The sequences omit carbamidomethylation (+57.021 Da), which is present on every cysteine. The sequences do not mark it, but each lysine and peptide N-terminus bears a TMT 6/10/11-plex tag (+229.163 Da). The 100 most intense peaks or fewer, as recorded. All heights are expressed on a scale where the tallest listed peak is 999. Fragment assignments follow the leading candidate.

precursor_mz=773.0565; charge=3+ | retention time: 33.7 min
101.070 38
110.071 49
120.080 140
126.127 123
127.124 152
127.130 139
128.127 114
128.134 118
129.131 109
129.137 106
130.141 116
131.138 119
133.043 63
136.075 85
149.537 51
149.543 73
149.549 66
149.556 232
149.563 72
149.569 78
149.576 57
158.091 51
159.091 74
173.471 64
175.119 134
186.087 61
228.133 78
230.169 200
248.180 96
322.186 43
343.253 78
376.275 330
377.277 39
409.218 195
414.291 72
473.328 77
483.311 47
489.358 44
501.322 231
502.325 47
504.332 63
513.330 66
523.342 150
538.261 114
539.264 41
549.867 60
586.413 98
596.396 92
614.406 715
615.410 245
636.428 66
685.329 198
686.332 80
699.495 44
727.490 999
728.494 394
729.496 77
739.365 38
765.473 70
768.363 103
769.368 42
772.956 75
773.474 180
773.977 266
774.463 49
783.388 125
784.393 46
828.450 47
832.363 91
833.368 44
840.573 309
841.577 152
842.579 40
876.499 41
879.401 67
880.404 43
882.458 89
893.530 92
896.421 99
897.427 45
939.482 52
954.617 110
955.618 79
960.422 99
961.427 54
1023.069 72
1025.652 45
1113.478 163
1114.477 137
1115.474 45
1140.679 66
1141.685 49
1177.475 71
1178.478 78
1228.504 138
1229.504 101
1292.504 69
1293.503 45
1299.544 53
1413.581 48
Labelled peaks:
727.490 → b5
614.406 → b4
728.494 → b5+i
840.573 → b6
615.410 → b4+i
501.322 → b3
230.169 → cleaved tag
685.329 → y5
409.218 → y3
1113.478 → y9-64
841.577 → b6+i
127.124 → tag reporter
120.080 → F immonium
127.130 → tag reporter
1228.504 → y10-64
1114.477 → y9-64+i
175.119 → y1
126.127 → tag reporter
131.138 → tag reporter
128.134 → tag reporter
130.141 → tag reporter
538.261 → y4
128.127 → tag reporter
954.617 → b7
129.131 → tag reporter
129.137 → tag reporter
768.363 → y6-64
1229.504 → y10-64+i
960.422 → y7
896.421 → y7-64
586.413 → a4
596.396 → b4-18
832.363 → y6
686.332 → y5+i
955.618 → b7+i
228.133 → int. LN
1178.478 → y9+i
343.253 → b1
473.328 → a3
729.496 → b5+2i
414.291 → b2
1177.475 → y9
1292.504 → y10
1140.679 → b9
133.043 → C(cam) immonium
186.087 → int. NA
961.427 → y7+i
1299.544 → y11-64
158.091 → y1-17
1141.685 → b9+i
1413.581 → y12-64
502.325 → b3+i
483.311 → b3-18
1115.474 → y9-64+2i
1025.652 → b8
897.427 → y7-64+i
1293.503 → y10+i
699.495 → a5
833.368 → y6+i
322.186 → y2
769.368 → y6-64+i
539.264 → y4+i
842.579 → b6+2i
101.070 → Q immonium
Candidate sequences:
1. LASLLLNADGCQM[+15.9949]FESFR (99%)
Modified residues: oxidation on M13
Calculated monoisotopic mass: 2316.1445 Da
Precursor mass error: +1.4 ppm
Matched intensity: 72%
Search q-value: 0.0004
Protein match: amidase (CTHT_0059210, G0SD75)
Taxon: Chaetomium thermophilum
Apparently also in the isolation window: MSSTFVGNSTAIQELFK, 3+, precursor 773.42. Ions: y1 376.275, y2 523.342, y3 636.428, y4 765.473, b5 783.388, b6 882.458, y5 893.530, b7 939.482

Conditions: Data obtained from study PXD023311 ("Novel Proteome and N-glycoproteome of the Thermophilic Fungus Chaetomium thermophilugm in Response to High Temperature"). Species: Thermochaetoides thermophila. Conditions of this sample: strain: CGMCC 3.17990; material: mycelium; medium: CCM medium; time: 3 days growth; temperature: 30, 50 and 55 °C mixed in one TMT set; fraction: 2. Cleaved with trypsin. Instrument: Q Exactive Plus (fragmentation by HCD).